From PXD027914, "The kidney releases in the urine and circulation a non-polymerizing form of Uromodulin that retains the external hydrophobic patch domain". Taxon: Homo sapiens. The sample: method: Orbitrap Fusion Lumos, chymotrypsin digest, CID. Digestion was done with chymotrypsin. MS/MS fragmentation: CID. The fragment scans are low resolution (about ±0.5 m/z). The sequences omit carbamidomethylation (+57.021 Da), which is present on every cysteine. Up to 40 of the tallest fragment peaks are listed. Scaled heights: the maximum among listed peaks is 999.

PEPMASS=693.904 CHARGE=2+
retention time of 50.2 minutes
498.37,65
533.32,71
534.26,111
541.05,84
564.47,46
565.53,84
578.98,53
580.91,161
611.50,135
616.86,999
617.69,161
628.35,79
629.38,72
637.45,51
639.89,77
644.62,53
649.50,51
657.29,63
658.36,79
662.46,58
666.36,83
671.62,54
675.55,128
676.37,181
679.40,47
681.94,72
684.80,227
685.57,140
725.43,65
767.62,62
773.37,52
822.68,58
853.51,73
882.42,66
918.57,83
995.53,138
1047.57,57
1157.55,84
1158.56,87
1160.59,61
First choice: LILEKQKPDGVF
Estimated probability: 0.99
Modifications: none | Matched intensity: 25% | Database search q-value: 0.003 | Source protein: Complement C3 (C3, P01024) | Organism: Homo sapiens | Precursor neutral mass: 1385.793 Da | Order not shown by the fragments: L3-E4, K5-Q6, P8-V11
Annotated peaks:
534.26 y5
662.46 y6
918.57 y8
1160.59 y10
580.91 y10(2+)
637.45 y11(2+)
725.43 b6
853.51 b7
611.50 b11(2+)
773.37 y7-NH3
684.80 parent-H2O(2+)